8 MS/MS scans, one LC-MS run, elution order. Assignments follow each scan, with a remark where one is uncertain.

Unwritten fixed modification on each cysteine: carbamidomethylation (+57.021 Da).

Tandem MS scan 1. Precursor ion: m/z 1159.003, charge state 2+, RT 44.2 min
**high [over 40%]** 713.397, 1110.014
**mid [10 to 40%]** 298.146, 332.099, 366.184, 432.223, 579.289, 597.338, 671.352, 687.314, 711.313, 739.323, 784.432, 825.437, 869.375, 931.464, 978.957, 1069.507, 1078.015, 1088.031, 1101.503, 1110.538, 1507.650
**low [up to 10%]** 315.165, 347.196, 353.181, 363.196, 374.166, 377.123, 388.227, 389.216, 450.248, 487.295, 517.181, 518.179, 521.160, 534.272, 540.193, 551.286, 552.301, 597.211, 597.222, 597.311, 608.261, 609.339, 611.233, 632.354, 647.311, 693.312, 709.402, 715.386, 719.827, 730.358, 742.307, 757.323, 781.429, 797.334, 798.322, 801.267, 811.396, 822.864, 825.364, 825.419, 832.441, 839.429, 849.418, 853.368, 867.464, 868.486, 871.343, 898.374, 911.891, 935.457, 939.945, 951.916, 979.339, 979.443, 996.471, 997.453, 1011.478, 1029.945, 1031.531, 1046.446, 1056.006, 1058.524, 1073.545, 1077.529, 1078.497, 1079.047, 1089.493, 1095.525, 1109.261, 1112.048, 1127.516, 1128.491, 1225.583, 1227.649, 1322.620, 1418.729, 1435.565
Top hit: KAYS[Phospho]FCGTVEYM[Oxidation]APEVVNR
Confidence: 65%
Lower-ranked matches: KAYSFCGT[Phospho]VEYM[Oxidation]APEVVNR (30%)
The fragments leave the site open.
Peak assignments, taking the likeliest candidate: [(388.227, "y3"), (487.295, "y4"), (713.397, "y6"), (784.432, "y7"), (931.464, "y8"), (1322.620, "y11"), (363.196, "b3"), (867.464, "y8-CH4SO"), (432.223, "b4-H3PO4"), (579.289, "b5-H3PO4"), (739.323, "b6-H3PO4"), (996.471, "b9-H3PO4"), (1435.565, "b12-H3PO4"), (1110.014, "prec-H3PO4^2+")]

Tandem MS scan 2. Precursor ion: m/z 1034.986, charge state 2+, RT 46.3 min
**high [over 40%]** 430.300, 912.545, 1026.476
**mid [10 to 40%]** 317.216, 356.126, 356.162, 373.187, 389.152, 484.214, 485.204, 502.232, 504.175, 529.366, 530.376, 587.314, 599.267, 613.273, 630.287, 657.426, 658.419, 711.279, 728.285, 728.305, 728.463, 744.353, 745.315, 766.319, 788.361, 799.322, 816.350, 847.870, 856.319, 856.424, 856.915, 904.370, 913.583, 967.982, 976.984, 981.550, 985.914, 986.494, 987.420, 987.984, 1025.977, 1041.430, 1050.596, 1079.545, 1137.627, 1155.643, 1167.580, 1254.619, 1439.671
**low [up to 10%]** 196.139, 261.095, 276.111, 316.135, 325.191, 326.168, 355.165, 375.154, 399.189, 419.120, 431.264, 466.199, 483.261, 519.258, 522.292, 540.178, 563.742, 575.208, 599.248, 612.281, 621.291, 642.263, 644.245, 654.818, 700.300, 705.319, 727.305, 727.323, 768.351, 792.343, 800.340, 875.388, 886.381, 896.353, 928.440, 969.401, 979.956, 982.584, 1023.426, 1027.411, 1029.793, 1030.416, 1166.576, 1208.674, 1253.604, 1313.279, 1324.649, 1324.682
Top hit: QLMEQDASSS[Phospho]PSAQVIGLK
Confidence: 98%
Explained intensity: 47%
Taxon: Homo sapiens
Peak assignments: [(317.216, "y3"), (430.300, "y4"), (529.366, "y5"), (657.426, "y6"), (728.463, "y7"), (912.545, "y9"), (1079.545, "y10"), (1166.576, "y11"), (1253.604, "y12"), (1324.649, "y13"), (1439.671, "y14"), (373.187, "b3"), (502.232, "b4"), (630.287, "b5"), (745.315, "b6"), (816.350, "b7"), (356.162, "b3-NH3"), (484.214, "b4-H2O"), (485.204, "b4-NH3"), (612.281, "b5-H2O"), (727.305, "b6-H2O"), (728.285, "b6-NH3"), (799.322, "b7-NH3"), (788.361, "a7"), (1025.977, "prec-H2O^2+"), (504.175, "int. MEQD"), (1026.476, "prec-H2O^2+ isotope")]

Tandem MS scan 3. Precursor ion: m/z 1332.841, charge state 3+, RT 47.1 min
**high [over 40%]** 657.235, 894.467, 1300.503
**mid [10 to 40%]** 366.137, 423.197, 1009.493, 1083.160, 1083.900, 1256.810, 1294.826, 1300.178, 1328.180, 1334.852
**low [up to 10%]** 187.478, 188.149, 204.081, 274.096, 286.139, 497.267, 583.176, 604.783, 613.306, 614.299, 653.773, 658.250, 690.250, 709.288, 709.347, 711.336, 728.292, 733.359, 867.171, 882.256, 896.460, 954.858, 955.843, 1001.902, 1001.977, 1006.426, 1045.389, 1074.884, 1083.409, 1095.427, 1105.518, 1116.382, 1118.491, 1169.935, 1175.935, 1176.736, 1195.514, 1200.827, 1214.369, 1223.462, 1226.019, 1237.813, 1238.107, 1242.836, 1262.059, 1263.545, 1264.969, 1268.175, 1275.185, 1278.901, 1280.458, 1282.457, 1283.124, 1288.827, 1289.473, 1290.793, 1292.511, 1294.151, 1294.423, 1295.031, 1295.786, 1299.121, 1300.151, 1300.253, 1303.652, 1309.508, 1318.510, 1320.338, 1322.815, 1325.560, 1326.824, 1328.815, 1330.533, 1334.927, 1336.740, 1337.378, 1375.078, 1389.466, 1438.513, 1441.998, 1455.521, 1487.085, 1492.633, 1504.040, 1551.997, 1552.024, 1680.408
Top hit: DLGHPVEEEDELES[Phospho]GDQEDEDDES[Phospho]EDPGKDLDHI
Confidence: 90%
Explained intensity: 31%
Taxon: Homo sapiens
Peak assignments: [(497.267, "y4"), (894.467, "y8"), (1009.493, "y9"), (954.858, "y16^2+"), (1083.409, "y18^2+"), (1438.513, "y24^2+"), (286.139, "b3"), (423.197, "b4"), (1492.633, "b13"), (1552.024, "b26^2+"), (709.288, "y12-NH3^2+"), (1074.884, "y18-NH3^2+"), (1300.178, "prec-H3PO4^3+"), (1326.824, "prec-H2O^3+"), (1300.503, "prec-H3PO4^3+ isotope")]

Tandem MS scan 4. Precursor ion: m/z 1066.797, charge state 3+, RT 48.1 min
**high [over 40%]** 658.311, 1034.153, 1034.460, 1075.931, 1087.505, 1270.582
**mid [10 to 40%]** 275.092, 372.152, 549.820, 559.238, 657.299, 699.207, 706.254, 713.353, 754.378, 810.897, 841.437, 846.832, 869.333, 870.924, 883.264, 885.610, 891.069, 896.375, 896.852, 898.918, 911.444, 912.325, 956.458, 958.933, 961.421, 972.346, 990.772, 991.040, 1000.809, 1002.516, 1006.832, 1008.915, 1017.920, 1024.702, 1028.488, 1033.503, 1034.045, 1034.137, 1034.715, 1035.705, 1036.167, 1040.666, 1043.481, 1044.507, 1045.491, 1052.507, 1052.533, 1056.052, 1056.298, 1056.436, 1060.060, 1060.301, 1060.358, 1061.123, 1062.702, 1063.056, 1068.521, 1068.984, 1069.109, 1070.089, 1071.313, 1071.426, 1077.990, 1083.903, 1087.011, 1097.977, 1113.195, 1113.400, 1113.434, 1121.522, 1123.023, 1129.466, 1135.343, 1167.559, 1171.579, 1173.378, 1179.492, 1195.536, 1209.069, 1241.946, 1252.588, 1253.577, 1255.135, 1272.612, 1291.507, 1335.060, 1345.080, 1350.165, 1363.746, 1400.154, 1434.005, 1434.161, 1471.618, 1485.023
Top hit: T[Phospho]EASPESMLSPSHGSNPIEDPLEAETQHK
Confidence: 50%
Lower-ranked matches: TEAS[Phospho]PESMLSPSHGSNPIEDPLEAETQHK (40%)
The fragments leave the site open.
Taxon: Homo sapiens
Peak assignments, taking the likeliest candidate: [(713.353, "y6"), (1052.533, "y9"), (1167.559, "y10"), (810.897, "y14^2+"), (1043.481, "y19^2+"), (1087.011, "y20^2+"), (1209.069, "y22^2+"), (1252.588, "y23^2+"), (1113.400, "b10"), (846.832, "b16^2+"), (1077.990, "y20-H2O^2+"), (1400.154, "y26-H2O^2+"), (1335.060, "b25-NH3^2+"), (1345.080, "b26-H3PO4^2+"), (1034.137, "prec-H3PO4^3+"), (1061.123, "prec-NH3^3+")]

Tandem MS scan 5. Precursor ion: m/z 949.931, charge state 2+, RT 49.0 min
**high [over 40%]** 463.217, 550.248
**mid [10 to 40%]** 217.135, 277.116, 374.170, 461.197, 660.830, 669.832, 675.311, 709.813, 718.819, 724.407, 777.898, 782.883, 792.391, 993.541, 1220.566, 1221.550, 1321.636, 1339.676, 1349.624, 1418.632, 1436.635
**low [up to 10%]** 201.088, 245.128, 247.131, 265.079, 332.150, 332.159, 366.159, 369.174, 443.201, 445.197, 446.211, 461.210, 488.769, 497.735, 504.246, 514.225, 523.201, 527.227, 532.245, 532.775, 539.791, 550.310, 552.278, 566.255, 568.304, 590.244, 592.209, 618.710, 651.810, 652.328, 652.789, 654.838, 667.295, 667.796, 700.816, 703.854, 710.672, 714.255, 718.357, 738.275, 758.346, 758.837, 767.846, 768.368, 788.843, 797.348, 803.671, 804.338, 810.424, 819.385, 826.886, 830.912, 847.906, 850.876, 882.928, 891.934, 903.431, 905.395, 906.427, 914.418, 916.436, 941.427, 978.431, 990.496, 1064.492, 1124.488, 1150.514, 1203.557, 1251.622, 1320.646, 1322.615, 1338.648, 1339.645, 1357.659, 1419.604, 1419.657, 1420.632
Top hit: AQTGPLRSS[Phospho]LEESPFEA
Confidence: 50%
Lower-ranked matches: AQTGPLRS[Phospho]SLEESPFEA (45%)
The fragments leave the site open.
Taxon: Homo sapiens
Peak assignments, taking the likeliest candidate: [(366.159, "y3"), (463.217, "y4"), (550.248, "y5"), (914.418, "y16^2+"), (568.304, "b6"), (724.407, "b7"), (978.431, "b9"), (1220.566, "b11"), (1349.624, "b12"), (675.311, "b12^2+"), (1436.635, "b13"), (718.819, "b13^2+"), (905.395, "b16^2+"), (201.088, "y2-H2O"), (532.245, "y5-H2O"), (993.541, "b10-H3PO4"), (1203.557, "b11-NH3"), (1251.622, "b12-H3PO4"), (1338.648, "b13-H3PO4"), (1418.632, "b13-H2O"), (1419.604, "b13-NH3"), (669.832, "b13-H3PO4^2+"), (709.813, "b13-H2O^2+"), (718.357, "b14-H3PO4^2+"), (758.346, "b14-H2O^2+"), (758.837, "b14-NH3^2+"), (941.427, "prec-NH3^2+"), (217.135, "int. PF-CO"), (245.128, "int. PF"), (277.116, "int. FE"), (332.159, "int. SPF"), (374.170, "int. PFE"), (1339.645, "b13-H3PO4 isotope")]

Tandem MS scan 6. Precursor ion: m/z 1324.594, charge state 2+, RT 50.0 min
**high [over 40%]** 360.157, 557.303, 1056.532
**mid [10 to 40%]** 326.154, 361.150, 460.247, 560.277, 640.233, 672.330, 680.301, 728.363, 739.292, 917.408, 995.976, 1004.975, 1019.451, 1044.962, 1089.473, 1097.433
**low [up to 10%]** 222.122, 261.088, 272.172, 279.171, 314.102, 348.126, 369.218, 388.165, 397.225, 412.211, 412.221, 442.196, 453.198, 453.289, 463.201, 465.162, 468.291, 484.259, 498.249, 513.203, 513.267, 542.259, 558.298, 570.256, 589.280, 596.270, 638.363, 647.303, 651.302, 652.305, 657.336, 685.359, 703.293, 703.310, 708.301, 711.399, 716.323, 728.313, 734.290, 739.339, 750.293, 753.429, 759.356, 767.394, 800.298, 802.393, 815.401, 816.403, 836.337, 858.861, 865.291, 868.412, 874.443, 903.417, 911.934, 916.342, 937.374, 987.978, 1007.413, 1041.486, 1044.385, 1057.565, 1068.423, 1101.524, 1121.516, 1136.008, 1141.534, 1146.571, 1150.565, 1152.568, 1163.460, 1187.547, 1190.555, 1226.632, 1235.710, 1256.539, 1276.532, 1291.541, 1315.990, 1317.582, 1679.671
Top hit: MEVLSPASPGGLS[Phospho]DGNPSLSDPSTPR
Confidence: 85%
Explained intensity: 43%
Taxon: Homo sapiens
Peak assignments: [(272.172, "y2"), (460.247, "y4"), (557.303, "y5"), (672.330, "y6"), (759.356, "y7"), (1056.532, "y10"), (917.408, "y18^2+"), (1044.962, "y21^2+"), (261.088, "b2"), (360.157, "b3"), (560.277, "b5"), (657.336, "b6"), (728.363, "b7"), (815.401, "b8"), (1152.568, "y11-H2O"), (868.412, "y18-H3PO4^2+"), (911.934, "y19-H3PO4^2+"), (995.976, "y21-H3PO4^2+"), (1136.008, "y23-H2O^2+"), (542.259, "b5-H2O"), (412.221, "int. NPSL")]

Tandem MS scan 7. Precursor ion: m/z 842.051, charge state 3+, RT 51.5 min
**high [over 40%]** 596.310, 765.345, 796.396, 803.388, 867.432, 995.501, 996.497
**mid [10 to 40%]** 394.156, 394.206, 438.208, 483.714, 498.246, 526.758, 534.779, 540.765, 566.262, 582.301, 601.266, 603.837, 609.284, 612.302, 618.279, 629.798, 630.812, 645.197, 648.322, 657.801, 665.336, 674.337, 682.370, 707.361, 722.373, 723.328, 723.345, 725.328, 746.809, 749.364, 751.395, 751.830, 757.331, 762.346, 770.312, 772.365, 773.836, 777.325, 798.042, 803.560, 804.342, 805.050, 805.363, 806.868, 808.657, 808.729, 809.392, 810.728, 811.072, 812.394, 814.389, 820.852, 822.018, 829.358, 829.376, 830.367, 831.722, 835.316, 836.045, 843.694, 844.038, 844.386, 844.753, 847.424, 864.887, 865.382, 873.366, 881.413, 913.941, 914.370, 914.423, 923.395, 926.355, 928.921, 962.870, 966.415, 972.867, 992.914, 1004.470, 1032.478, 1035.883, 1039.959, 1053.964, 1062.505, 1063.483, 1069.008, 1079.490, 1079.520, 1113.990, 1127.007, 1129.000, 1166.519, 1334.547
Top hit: LDDGHLNNSLSS[Phospho]PVQADVYFPR
Confidence: 95%
Lower-ranked matches: LDDGHLNNSLS[Phospho]SPVQADVYFPR (5%)
The fragments leave the site open.
Explained intensity: 38%
Taxon: Homo sapiens
Peak assignments, taking the likeliest candidate: [(582.301, "y4"), (796.396, "y6"), (867.432, "y7"), (995.501, "y8"), (498.246, "y8^2+"), (596.310, "y10^2+"), (723.328, "y12^2+"), (1062.505, "y18^2+"), (765.345, "b7"), (966.415, "b9"), (483.714, "b9^2+"), (1079.520, "b10"), (829.358, "b15^2+"), (864.887, "b16^2+"), (1127.007, "b20^2+"), (630.812, "y11-H3PO4^2+"), (674.337, "y12-H3PO4^2+"), (814.389, "y14-H2O^2+"), (928.921, "y16-NH3^2+"), (618.279, "b12-H3PO4^2+"), (820.852, "b15-NH3^2+"), (1004.470, "b19-H3PO4^2+"), (1166.519, "b21-H2O^2+"), (809.392, "prec-H3PO4^3+"), (836.045, "prec-H2O^3+"), (865.382, "b16^2+ isotope")]

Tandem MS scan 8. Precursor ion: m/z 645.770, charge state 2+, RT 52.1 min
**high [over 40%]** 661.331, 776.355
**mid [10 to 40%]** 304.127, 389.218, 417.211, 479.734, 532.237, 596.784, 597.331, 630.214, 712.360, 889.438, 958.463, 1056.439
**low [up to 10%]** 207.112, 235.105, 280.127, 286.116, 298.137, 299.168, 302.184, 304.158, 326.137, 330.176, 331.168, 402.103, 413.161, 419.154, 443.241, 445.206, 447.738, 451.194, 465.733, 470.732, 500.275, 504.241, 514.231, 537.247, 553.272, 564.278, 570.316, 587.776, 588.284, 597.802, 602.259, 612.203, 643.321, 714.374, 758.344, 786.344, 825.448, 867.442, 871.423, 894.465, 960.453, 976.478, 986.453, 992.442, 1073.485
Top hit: SFS[Phospho]LDPLM[Oxidation]ER
Confidence: 99%
Explained intensity: 84%
Taxon: Homo sapiens
Peak assignments: [(304.158, "y2"), (451.194, "y3"), (564.278, "y4"), (661.331, "y5"), (331.168, "y5^2+"), (776.355, "y6"), (889.438, "y7"), (1056.439, "y8"), (602.259, "y9^2+"), (235.105, "b2"), (402.103, "b3"), (630.214, "b5"), (597.331, "y5-CH4SO"), (643.321, "y5-H2O"), (299.168, "y5-CH4SO^2+"), (712.360, "y6-CH4SO"), (758.344, "y6-H2O"), (871.423, "y7-H2O"), (958.463, "y8-H3PO4"), (992.442, "y8-CH4SO"), (479.734, "y8-H3PO4^2+"), (553.272, "y9-H3PO4^2+"), (304.127, "b3-H3PO4"), (417.211, "b4-H3PO4"), (532.237, "b5-H3PO4"), (612.203, "b5-H2O"), (207.112, "a2"), (596.784, "prec-H3PO4^2+")]

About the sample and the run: Source organism: Homo sapiens. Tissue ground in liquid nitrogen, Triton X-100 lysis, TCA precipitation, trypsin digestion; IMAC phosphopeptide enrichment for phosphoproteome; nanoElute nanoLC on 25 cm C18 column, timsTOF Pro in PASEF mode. Digestion of the proteins employed trypsin.